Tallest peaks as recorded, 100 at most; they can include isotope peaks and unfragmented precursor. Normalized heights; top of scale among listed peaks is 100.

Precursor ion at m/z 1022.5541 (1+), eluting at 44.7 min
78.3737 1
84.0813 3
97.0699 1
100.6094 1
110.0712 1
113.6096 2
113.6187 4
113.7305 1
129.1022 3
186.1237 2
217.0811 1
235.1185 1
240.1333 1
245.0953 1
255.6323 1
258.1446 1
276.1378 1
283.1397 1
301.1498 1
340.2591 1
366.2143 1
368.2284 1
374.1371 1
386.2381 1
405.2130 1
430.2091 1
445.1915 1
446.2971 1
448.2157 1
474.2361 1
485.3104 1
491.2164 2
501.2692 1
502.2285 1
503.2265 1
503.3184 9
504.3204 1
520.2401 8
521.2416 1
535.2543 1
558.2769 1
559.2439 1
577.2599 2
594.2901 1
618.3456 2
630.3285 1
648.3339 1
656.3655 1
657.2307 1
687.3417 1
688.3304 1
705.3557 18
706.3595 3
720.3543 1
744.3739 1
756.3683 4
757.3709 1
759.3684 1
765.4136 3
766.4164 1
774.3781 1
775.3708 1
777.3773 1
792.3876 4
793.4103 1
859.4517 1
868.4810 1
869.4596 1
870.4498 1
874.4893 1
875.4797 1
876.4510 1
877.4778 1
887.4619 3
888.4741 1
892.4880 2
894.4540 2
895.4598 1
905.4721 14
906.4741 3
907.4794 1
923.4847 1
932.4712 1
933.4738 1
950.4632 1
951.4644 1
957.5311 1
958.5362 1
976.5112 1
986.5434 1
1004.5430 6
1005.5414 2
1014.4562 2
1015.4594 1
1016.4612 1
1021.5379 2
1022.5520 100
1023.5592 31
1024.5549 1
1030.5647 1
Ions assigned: 1022.5520 [precursor], 1023.5592 [precursor isotope], 705.3557 [b(6)], 905.4721 [b(8)], 503.3184 [y(5)], 520.2401 [b(4)], 1004.5430 [precursor-H2O], 792.3876 [b(7)], 906.4741 [b(8) isotope], 765.4136 [y(7)], 887.4619 [b(8)-H2O], 706.3595 [b(6) isotope], 84.0813 [imm. K-NH3], 618.3456 [y(6)], 1005.5414 [precursor-H2O isotope], 577.2599 [b(5)], 894.4540 [y(8)], 186.1237 [int GK], 877.4778 [a(8)], 446.2971 [y(4)], 405.2130 [b(3)], 774.3781 [b(7)-H2O], 876.4510 [y(8)-H2O], 687.3417 [b(6)-H2O], 448.2157 [int FDGK], 504.3204 [y(5) isotope], 521.2416 [b(4) isotope], 386.2381 [int GKSL], 301.1498 [int DGK], 766.4164 [y(7) isotope], 502.2285 [b(4)-H2O], 258.1446 [b(2)], 895.4598 [y(8) isotope], 485.3104 [y(5)-H2O], 688.3304 [b(6)-NH3], 907.4794 [b(8) 2nd isotope], 1024.5549 [precursor 2nd isotope]
Interpretation: KEFDGKSLV
Chance of being right: 99%
Next best: n/a
Calculated monoisotopic mass: 1021.5444 Da
Error: +2.4 ppm
Bonds covered: 8 of 8
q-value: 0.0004

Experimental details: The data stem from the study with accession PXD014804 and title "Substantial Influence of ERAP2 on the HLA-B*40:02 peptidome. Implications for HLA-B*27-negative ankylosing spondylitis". Source organism: Homo sapiens. The sample: strain: HMy2.C1R transfected with HLA-B*40:02; material: B lymphoblastoid cells; extract: HLA class I-bound peptides (W6/32 immunoaffinity, acid elution). These peptides were analyzed without prior protease digestion. The instrument was Q Exactive, and the fragmentation method was HCD.